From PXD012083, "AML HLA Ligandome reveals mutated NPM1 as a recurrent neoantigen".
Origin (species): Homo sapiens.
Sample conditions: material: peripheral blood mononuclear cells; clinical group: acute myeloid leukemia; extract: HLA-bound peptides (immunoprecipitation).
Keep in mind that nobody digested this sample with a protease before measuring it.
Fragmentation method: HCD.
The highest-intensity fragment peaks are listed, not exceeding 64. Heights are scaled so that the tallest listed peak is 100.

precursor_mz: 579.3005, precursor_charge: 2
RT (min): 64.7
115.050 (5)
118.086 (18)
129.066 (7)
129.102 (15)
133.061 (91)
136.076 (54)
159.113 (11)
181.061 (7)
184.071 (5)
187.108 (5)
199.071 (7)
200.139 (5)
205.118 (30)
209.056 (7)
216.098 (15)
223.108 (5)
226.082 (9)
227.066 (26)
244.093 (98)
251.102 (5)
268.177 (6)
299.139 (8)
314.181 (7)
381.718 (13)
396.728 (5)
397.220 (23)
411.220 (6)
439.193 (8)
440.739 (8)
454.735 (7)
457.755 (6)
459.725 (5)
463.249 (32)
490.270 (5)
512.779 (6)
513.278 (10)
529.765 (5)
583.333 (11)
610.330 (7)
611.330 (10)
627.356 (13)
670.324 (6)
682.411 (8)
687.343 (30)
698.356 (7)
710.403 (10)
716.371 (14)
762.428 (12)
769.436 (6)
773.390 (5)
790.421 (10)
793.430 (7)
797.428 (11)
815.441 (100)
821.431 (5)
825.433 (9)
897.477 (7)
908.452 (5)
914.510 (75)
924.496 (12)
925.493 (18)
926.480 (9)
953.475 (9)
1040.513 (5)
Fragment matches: 118.086: y1; 205.118: y2; 687.343: y5; 815.441: y6; 914.510: y7; 457.755: y7^2; 244.093: b2; 627.356: b5; 314.181: b5^2; 790.421: b6; 953.475: b7; 1040.513: b8; 187.108: y2-H2O; 670.324: y5-NH3; 797.428: y6-H2O; 897.477: y7-NH3; 512.779: y8-H2O^2; 513.278: y8-NH3^2; 226.082: b2-H2O; 227.066: b2-NH3; 610.330: b5-NH3; 773.390: b6-NH3; 216.098: a2; 762.428: a6; 925.493: a7; 223.108: YS-CO internal; 251.102: YS internal; 611.330: KRYY internal; 136.076: Y immonium
Potential peptides:
* DQVKRYYSV | confident
Chemical formula: C52H80N14O16
Monoisotopic mass: 1156.5877 Da
Error: -1.1 ppm
Explained intensity: 61%
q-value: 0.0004
From protein: Glioma pathogenesis-related protein 1 (GLIPR1, P48060)
Measured neutral mass: 1156.586 Da